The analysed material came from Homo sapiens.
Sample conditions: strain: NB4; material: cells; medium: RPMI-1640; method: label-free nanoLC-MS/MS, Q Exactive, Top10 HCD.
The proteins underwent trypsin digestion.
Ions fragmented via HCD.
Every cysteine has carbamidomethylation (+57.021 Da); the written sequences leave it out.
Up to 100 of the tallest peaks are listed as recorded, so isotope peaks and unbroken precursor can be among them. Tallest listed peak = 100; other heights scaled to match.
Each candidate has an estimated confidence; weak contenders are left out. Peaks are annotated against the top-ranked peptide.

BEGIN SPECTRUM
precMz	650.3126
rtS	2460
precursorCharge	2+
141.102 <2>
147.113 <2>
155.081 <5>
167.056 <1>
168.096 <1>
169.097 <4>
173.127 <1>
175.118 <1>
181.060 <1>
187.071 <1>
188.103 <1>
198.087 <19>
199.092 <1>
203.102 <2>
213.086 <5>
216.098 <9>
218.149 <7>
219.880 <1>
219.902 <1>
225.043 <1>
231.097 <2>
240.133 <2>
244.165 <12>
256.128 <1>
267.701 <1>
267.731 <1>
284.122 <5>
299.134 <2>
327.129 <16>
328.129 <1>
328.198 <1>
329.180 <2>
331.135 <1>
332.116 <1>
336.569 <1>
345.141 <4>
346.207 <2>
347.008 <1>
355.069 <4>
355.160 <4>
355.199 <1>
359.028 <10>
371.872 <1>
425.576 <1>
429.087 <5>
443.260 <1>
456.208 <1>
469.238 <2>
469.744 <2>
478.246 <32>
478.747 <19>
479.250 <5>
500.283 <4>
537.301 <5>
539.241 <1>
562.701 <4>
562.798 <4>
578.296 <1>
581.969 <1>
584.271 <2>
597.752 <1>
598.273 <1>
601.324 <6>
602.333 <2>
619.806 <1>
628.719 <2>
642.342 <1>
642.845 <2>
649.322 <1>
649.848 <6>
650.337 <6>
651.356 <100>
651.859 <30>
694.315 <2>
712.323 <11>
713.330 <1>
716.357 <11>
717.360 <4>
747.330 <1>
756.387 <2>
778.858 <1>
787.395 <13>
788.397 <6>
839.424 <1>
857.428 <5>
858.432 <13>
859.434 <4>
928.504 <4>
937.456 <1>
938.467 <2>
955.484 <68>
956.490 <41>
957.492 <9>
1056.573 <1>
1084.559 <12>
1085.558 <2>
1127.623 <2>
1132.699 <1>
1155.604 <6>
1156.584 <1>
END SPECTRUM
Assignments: y1+ +K 147.113 | y2+ +P 244.165 | y4+ +AQ 443.260 | y5+ +G 500.283 | y7+ +DT 716.357 | y8+ +A 787.395 | y9+ +A 858.432 | y10+ +P 955.484 | y10++ 478.246 | b2+ +(carb)-AT 216.098 | b3+ +E 345.141 | b6+ +PAA 584.271 | y3-NH3+ 355.199 | y10-H2O++ 469.238 | b2-H2O+ 198.087 | b3-H2O+ 327.129 | a2+ 188.103 | internal PA-CO 141.102 | internal PA 169.097 | internal AD 187.071 | internal TE-CO 203.102 | internal TE-H2O 213.086 | internal TE 231.097 | internal PAA 240.133 | internal PAAD 355.160 | internal PAADT 456.208 | b2-H2O+ 13C 199.092 | b3-H2O+ 13C 328.129 | y10-H2O++ 13C 469.744 | y10++ 13C 478.747 | y10++ 13C2 479.250 | y7+ 13C 717.360 | y8+ 13C 788.397 | y9+ 13C 859.434 | y10+ 13C 956.490 | y10+ 13C2 957.492
Top hit: (carb)-ATEPAADTGAQPK
P(correct): 99%
Modifications: carbamylation on the N-terminus
Elemental formula: C53H86N16O22
Intensity explained: 52%
Bond coverage: 9 of 12
Source protein: Zinc finger CCCH domain-containing protein 4 (ZC3H4, Q9UPT8)
Observed mass: 1298.611 Da
Residues whose order the peaks leave open: A1-T2, D7-T8, A10-Q11